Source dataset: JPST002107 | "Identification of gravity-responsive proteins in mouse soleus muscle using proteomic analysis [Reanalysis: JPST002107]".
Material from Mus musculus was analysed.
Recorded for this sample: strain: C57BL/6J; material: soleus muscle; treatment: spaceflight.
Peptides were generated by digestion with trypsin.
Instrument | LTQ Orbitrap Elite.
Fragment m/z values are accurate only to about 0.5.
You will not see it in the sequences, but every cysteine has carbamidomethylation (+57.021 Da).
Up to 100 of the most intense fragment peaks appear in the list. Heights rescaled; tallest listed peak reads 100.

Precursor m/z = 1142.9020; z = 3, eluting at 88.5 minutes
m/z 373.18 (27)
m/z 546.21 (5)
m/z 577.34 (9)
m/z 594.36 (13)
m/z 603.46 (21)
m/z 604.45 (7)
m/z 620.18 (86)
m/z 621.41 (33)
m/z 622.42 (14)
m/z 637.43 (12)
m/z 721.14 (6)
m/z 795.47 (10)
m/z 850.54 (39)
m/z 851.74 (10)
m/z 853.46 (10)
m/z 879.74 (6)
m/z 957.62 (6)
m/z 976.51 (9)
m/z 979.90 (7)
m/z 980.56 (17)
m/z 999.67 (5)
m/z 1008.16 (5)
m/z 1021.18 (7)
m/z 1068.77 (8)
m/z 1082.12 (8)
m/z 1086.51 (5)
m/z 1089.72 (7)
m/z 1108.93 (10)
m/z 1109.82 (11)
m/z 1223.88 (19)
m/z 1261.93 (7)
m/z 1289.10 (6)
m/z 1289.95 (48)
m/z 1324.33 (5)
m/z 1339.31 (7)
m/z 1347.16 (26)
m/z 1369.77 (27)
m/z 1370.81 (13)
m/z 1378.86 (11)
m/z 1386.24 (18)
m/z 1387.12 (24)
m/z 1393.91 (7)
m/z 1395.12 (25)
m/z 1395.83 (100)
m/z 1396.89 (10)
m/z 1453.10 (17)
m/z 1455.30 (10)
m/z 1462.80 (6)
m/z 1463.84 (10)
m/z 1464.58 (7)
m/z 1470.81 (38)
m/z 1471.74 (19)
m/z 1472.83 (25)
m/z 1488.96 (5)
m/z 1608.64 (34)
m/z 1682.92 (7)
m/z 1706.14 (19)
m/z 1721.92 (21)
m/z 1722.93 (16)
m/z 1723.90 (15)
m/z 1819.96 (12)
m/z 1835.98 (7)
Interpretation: CVIKHPNGTQETILLNHTFNETQ(+0.98)IEWFR (55%); else CVIKHPN(+0.98)GTQETILLNHTFNETQIEWFR (20%); else CVIKHPNGTQETILLNHTFN(+0.98)ETQIEWFR (15%)
Same sequence; the site is what is uncertain.
Protein: Aconitate hydratase, mitochondrial (Aco2, Q99KI0)
Location: 740-767
Observed mass: 3425.684 Da
Fragment assignments under the best match: 373.18 is b(3), 637.43 is y(4), 850.54 is b(22)+++, 879.74 is y(6), 976.51 is y(24)+++, 980.56 is y(7), 1082.12 is y(17)++, 1089.72 is y(27)+++, 1109.82 is y(8), 1223.88 is y(9) or b(21)++, 1289.95 is y(21)++, 1339.31 is b(23)++, 1386.24 is y(23)-H2O++, 1395.12 is y(23)++, 1463.84 is y(24)++, 1608.64 is y(12), 1835.98 is y(14)